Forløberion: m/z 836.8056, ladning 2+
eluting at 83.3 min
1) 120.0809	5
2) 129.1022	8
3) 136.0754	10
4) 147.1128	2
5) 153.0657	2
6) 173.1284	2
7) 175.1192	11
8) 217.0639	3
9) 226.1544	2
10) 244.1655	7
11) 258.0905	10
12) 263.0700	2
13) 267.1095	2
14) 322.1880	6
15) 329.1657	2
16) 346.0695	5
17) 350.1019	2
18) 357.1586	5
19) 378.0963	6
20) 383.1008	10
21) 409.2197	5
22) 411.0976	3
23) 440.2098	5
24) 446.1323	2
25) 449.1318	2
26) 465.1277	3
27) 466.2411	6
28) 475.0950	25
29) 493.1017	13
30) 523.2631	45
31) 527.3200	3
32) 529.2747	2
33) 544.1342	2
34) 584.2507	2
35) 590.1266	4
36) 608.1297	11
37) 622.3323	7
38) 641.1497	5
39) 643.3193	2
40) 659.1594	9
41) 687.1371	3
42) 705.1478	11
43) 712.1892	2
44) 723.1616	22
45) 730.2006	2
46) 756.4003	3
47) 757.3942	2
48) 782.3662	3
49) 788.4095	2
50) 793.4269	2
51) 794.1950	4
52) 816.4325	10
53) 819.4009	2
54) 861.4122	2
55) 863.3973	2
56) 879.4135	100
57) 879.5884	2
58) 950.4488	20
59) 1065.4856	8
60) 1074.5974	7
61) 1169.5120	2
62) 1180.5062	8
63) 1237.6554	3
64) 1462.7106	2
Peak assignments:
175.1192 → y1
322.1880 → y2
409.2197 → y3
466.2411 → y4
523.2631 → y5
622.3323 → y6
782.3662 → y7
879.4135 → y8
440.2098 → y8²⁺
950.4488 → y9
1065.4856 → y10
1180.5062 → y11
346.0695 → b3
493.1017 → b4
608.1297 → b5
723.1616 → b6
794.1950 → b7
861.4122 → y8-H2O
475.0950 → b4-H2O
544.1342 → b5-CH4SO
590.1266 → b5-H2O
659.1594 → b6-CH4SO
705.1478 → b6-H2O
730.2006 → b7-CH4SO
258.0905 → int(PC[+57.0215])
263.0700 → int(M[+15.9949]D)
350.1019 → int(DSM[+15.9949])
357.1586 → int(PC[+57.0215]V)
378.0963 → int(M[+15.9949]DD)
449.1318 → int(M[+15.9949]DDA)
465.1277 → int(DSM[+15.9949]D)
120.0809 → imm. F
Sequences that fit: {"C[+39.9949]DSM[+15.9949]DDAPC[+57.0215]VGGSFR": "leaning"}

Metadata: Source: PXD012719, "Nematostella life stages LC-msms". The biological source of the sample is Nematostella vectensis. For digestion, trypsin was used. Acquisition: HCD on Q Exactive.